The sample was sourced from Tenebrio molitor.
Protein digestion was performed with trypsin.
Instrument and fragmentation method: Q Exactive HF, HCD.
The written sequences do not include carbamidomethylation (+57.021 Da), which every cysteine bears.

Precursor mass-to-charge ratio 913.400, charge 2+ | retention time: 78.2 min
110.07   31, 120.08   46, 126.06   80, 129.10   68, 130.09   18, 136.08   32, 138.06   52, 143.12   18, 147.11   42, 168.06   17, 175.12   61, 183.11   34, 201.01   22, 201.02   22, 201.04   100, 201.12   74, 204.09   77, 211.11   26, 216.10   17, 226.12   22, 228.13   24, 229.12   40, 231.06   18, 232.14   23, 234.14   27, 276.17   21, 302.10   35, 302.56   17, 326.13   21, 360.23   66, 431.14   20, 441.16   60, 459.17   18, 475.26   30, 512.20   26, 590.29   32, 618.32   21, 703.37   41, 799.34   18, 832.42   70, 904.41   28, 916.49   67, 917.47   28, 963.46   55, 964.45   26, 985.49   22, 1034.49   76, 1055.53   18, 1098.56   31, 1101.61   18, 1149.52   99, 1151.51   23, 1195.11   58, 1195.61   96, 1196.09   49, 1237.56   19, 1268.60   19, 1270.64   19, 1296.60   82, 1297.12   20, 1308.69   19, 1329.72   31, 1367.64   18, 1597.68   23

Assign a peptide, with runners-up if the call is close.
EVDDAFDAMEIDDKGR - 0.99

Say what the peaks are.
175.12 → y(1)
232.14 → y(2)
360.23 → y(3)
475.26 → y(4)
590.29 → y(5)
703.37 → y(6)
832.42 → y(7)
963.46 → y(8)
1034.49 → y(9)
1149.52 → y(10)
1296.60 → y(11)
1367.64 → y(12)
1597.68 → y(14)
799.34 → y(14)++
229.12 → b(2)
459.17 → b(4)
211.11 → b(2)-H2O
326.13 → b(3)-H2O
441.16 → b(4)-H2O
512.20 → b(5)-H2O
201.12 → a(2)
231.06 → internal-DD
302.10 → internal-DDA
120.08 → F immonium

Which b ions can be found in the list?
b2 and b4.

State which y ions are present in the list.
y1, y2, y3, y4, y5, y6, y7, y8, y9, y10, y11, y12 and y14.